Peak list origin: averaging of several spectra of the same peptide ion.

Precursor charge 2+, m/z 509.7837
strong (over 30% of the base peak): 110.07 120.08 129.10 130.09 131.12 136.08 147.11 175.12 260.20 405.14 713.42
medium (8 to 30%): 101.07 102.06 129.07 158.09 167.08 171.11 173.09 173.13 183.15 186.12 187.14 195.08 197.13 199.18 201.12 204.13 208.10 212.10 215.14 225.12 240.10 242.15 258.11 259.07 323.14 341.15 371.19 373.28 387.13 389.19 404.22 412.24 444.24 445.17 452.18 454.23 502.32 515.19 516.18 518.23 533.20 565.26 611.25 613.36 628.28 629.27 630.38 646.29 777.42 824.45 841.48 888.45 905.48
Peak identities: 101.07 [Imm-Q], 102.06 [Imm-E], 129.10 [y1-H2O], 130.09 [y1-NH3], 147.11 [y1], 225.12 [b2-NH3], 242.15 [b2], 260.20 [y2], 371.19 [internal-QEL], 373.28 [y3], 387.13 [internal-M[+15.9949]QE-H2O], 389.19 [b3], 405.14 [internal-M[+15.9949]QE], 444.24 [y7-H2O²⁺], 502.32 [y4], 518.23 [internal-M[+15.9949]QEL], 533.20 [internal-QM[+15.9949]QE], 613.36 [y5-NH3], 628.28 [b5-H2O], 629.27 [b5-NH3], 630.38 [y5], 646.29 [b5], 713.42 [y6-CH4SO], 777.42 [y6], 841.48 [y7-CH4SO], 888.45 [y7-NH3], 905.48 [y7]
Interpretation: IQM[+15.9949]QELIK
Probability: 0.99
PTMs: oxidation on M3
Elemental formula: C44H79N11O14S
Calculated monoisotopic mass: 1017.5529 Da
Protein's organism: Escherichia coli

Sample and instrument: Sampled organism(s): Escherichia coli. Spectra were acquired by HCD fragmentation.